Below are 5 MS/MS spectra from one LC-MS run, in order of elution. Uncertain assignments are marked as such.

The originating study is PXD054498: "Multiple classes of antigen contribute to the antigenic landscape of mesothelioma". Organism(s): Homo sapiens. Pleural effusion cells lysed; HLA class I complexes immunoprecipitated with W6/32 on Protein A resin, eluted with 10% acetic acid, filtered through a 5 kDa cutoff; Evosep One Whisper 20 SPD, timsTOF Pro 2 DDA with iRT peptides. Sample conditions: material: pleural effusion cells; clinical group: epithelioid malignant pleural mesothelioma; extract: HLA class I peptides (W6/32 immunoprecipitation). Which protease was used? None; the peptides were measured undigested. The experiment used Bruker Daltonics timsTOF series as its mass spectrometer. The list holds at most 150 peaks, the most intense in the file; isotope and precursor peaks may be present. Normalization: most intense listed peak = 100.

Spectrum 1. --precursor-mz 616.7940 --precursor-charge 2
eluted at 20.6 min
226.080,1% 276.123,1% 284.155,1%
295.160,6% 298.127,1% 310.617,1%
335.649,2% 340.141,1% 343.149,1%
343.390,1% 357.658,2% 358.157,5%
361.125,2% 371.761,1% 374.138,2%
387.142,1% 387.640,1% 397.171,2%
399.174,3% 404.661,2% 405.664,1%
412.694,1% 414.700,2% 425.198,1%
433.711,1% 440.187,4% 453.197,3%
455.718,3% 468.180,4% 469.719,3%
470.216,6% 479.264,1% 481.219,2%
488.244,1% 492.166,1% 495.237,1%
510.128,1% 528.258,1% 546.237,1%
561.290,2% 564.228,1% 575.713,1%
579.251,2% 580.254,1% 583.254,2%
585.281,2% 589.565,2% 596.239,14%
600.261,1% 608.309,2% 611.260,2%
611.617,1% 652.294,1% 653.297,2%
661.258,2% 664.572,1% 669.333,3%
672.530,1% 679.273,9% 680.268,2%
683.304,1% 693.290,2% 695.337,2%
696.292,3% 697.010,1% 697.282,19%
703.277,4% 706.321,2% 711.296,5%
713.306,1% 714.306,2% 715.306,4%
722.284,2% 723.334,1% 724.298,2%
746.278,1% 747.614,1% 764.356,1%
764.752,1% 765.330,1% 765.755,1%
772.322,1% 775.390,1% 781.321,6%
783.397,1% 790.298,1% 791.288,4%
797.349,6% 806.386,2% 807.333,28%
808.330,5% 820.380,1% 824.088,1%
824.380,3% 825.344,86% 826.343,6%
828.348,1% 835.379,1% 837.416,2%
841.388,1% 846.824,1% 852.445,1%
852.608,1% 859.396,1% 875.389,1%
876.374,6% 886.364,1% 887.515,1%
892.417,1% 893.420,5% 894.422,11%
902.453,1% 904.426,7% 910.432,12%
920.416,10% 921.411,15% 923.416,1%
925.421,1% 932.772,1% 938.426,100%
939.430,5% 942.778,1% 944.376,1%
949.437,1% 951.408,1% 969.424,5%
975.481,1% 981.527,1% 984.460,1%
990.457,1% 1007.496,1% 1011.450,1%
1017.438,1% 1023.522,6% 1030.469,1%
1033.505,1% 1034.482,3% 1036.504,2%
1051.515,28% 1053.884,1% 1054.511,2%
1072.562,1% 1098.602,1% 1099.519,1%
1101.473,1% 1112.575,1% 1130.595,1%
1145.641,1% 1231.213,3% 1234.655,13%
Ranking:
* NTDHQTQLLY (90%)
Share of listed intensity explained: 62% | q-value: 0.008 | Source protein: DNA repair protein RAD51 homolog 1 (RAD51, Q06609) | Organism: Homo sapiens
Identified fragments: y2 (295.160), y7 (902.453), b4 (468.180), b5 (596.239), b6 (697.282), b7 (825.344), b8 (938.426), b8(2+) (469.719), b9 (1051.515), b6-H2O (679.273), b6-NH3 (680.268), b6-H2O(2+) (340.141), b7-H2O (807.333), b7-NH3(2+) (404.661), b8-H2O (920.416), b8-NH3 (921.411), b9-H2O (1033.505), b9-NH3 (1034.482), a4 (440.187), a7 (797.349), a8 (910.432), a9 (1023.522), b7-H2O isotope (808.330), b7 isotope (826.343), b8 isotope (939.430)

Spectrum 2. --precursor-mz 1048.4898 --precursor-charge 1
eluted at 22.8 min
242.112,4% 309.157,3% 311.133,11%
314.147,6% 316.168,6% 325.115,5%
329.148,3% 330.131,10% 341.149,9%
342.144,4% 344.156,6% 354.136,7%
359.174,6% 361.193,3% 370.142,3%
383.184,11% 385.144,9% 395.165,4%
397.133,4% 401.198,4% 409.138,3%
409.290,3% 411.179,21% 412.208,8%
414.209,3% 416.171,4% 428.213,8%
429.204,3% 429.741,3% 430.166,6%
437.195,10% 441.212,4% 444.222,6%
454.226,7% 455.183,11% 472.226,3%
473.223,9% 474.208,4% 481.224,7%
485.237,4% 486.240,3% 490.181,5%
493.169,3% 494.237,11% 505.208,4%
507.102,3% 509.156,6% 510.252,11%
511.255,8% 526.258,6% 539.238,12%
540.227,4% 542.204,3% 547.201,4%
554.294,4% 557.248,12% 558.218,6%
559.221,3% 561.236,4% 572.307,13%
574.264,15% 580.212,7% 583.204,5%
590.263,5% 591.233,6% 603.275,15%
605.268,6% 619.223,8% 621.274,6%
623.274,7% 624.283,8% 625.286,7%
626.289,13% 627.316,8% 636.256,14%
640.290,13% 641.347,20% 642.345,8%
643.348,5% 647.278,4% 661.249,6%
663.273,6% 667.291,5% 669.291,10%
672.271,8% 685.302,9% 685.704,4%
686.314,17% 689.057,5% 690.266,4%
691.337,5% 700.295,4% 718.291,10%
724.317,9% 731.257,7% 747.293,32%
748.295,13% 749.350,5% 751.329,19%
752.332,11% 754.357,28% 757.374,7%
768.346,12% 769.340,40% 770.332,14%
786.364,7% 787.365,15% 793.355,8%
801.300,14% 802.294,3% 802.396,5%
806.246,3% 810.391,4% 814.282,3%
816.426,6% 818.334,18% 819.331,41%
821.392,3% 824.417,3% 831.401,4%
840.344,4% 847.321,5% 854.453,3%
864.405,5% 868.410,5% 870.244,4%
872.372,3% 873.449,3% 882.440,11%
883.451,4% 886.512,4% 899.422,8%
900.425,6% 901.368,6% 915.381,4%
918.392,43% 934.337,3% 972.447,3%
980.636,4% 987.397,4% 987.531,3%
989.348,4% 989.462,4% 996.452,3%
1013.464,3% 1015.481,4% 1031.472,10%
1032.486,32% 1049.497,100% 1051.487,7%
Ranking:
* QEAVEQTIM (95%)
Share of listed intensity explained: 16% | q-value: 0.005 | Source protein: Serine/threonine-protein phosphatase 4 regulatory subunit 1 (PPP4R1, Q8TF05) | Organism: Homo sapiens
Identified fragments: y5 (621.274), b3 (329.148), b4 (428.213), b5 (557.248), b6 (685.302), b7 (786.364), b8 (899.422), y5-H2O (603.275), b4-NH3 (411.179), b5-H2O (539.238), b5-NH3 (540.227), b6-H2O (667.291), b7-H2O (768.346), b7-NH3 (769.340), b8-NH3 (882.440), p-NH3 (1031.472), b7-NH3 isotope (770.332), b8-NH3 isotope (883.451), b8 isotope (900.425)

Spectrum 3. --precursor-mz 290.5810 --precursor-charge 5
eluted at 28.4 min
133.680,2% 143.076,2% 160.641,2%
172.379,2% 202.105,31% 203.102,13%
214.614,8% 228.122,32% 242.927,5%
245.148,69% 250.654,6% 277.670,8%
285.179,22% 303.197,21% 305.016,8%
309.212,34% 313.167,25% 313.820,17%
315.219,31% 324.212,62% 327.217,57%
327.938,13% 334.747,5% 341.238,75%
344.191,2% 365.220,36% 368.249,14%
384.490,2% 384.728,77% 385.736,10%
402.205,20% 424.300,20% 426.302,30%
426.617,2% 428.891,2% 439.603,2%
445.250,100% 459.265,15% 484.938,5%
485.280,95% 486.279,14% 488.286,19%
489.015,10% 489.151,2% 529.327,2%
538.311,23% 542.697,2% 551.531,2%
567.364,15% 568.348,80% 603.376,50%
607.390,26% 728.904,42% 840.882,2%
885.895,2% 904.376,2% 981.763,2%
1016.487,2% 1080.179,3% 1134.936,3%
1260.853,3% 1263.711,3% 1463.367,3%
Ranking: none found

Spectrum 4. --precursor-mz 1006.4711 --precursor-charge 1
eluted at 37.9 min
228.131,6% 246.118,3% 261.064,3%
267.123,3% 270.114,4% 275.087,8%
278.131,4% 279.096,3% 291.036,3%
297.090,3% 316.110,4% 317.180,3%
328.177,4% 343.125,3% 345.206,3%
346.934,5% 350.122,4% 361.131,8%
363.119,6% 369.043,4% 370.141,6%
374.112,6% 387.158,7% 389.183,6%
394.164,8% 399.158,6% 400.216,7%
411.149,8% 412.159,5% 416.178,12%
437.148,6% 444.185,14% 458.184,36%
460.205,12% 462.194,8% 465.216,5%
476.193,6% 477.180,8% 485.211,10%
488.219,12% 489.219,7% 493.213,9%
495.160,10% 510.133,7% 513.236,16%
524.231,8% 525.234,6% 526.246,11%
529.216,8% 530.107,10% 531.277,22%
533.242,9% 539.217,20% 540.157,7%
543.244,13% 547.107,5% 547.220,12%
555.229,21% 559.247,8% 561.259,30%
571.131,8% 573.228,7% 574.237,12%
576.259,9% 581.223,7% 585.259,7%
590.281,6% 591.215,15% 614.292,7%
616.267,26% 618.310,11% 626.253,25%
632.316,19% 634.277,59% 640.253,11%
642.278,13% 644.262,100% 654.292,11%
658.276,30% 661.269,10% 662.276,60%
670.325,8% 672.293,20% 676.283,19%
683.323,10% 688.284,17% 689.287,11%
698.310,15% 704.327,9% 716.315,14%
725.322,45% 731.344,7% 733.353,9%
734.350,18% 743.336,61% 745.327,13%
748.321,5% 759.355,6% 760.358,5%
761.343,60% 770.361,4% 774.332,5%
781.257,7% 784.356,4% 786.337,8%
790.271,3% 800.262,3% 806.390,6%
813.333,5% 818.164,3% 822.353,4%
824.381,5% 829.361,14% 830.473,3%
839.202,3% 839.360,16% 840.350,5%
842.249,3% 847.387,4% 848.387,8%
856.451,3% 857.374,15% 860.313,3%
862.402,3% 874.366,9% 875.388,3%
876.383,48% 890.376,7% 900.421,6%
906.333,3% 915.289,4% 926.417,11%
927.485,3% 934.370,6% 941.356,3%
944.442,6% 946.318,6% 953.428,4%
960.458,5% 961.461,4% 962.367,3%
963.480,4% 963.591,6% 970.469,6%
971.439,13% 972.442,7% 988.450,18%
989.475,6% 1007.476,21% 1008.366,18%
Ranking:
* AETSSWVNL (95%)
Share of listed intensity explained: 29% | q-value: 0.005 | Source protein: Transmembrane protein 179B (TMEM179B, Q7Z7N9) | Organism: Homo sapiens
Identified fragments: y3 (345.206), y4 (531.277), y5 (618.310), y7 (806.390), b5 (476.193), b6 (662.276), b7 (761.343), b8 (875.388), y2-H2O (228.131), b5-H2O (458.184), b6-H2O (644.262), b7-H2O (743.336), b8-H2O (857.374), a6 (634.277), a8 (847.387), p-H2O (988.450), p-NH3 (989.475), int(SSWV) (460.205), int(TSSW) (462.194)

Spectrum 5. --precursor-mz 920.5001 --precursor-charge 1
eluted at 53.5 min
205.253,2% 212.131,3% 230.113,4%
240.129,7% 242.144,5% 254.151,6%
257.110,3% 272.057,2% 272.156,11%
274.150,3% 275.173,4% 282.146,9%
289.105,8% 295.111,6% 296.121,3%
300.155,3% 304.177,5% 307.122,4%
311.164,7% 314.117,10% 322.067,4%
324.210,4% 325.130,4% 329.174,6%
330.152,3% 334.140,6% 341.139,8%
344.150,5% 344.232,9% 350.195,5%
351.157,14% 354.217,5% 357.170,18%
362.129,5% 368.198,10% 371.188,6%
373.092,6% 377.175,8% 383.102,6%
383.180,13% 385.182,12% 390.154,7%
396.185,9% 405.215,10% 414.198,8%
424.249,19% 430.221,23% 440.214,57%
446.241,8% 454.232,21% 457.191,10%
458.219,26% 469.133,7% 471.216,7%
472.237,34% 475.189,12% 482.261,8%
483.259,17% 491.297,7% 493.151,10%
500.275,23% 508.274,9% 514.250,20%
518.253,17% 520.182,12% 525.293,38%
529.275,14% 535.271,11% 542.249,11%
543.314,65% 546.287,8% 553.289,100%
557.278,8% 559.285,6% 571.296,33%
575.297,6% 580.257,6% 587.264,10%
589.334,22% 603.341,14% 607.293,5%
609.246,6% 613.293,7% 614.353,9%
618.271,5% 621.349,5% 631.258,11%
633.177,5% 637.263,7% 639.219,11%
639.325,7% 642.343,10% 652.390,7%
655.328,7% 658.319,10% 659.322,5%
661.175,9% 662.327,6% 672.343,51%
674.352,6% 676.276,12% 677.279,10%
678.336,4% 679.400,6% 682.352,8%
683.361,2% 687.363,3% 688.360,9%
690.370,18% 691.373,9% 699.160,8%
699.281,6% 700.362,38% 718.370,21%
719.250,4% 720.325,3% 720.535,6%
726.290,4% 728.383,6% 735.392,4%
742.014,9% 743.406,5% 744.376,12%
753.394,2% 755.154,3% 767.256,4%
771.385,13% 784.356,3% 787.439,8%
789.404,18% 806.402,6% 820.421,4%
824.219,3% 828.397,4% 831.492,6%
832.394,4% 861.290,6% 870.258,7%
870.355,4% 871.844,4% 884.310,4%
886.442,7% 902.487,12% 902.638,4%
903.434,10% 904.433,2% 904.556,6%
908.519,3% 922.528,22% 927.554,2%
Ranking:
* AEVGTIFAL (95%)
Share of listed intensity explained: 32% | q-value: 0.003 | Source protein: TBC1 domain family member 20 (TBC1D20, Q96BZ9) | Organism: Homo sapiens
Identified fragments: y3 (350.195), y6 (621.349), b3 (300.155), b4 (357.170), b5 (458.219), b6 (571.296), b7 (718.370), b8 (789.404), y6-H2O (603.341), b5-H2O (440.214), b6-H2O (553.289), b7-H2O (700.362), b8-H2O (771.385), a3 (272.156), a4 (329.174), a5 (430.221), a6 (543.314), a7 (690.370), p-H2O (902.487), a7 isotope (691.373)